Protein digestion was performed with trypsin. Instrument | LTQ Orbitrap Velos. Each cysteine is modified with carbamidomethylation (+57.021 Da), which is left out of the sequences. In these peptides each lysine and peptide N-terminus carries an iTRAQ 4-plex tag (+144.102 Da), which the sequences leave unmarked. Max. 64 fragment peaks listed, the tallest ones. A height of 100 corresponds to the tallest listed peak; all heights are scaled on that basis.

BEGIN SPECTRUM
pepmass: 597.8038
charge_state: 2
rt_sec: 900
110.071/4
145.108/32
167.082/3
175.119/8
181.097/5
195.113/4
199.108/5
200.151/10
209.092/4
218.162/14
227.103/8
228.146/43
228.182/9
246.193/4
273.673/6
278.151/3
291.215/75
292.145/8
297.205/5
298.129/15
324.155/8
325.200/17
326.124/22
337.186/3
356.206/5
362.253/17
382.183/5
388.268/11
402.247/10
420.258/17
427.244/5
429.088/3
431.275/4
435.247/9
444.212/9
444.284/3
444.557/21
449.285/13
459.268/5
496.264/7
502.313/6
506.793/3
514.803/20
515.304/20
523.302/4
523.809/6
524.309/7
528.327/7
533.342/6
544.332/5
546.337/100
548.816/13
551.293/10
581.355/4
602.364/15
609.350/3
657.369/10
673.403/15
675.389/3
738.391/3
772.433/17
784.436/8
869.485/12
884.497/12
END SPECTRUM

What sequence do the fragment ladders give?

The neutral mass of the precursor (m/z 597.8038, 2+) is 1193.593 Da.

From a start of water plus a proton (19.018), the y ions read from the C-terminal end:
y1 291.215: +272.197 = K(+144.10)
y2 362.253: +71.038 = A
y3 449.285: +87.032 = S
y4 546.337: +97.052 = P
y6 772.433: +226.096 = tentatively E + P, order unknown
y7 869.485: +97.052 = P
Remaining mass between the last y ion and MH+: 325.12 = T(+79.97) with the terminal +144.10

From these steps alone: T(ph)P<226.096>PSAK.

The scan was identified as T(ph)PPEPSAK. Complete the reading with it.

PE accounts for the 226.096 gap (calc. 226.095).
Calculated mass 1193.594 Da; observed 1193.593 Da.

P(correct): 99%
Fragment ions:
291.215  y1
362.253  y2
449.285  y3
546.337  y4
273.673  y4^2
772.433  y6
869.485  y7
435.247  y7^2
326.124  b1
431.275  y3-18
528.327  y4-18
657.369  y5-18
325.200  b2-98
551.293  b4-98
298.129  a1
548.816  prec-98^2
195.113  internal-PP
199.108  internal-PE-28
209.092  internal-PE-18
227.103  internal-PE
324.155  internal-PPE
145.108  cleaved tag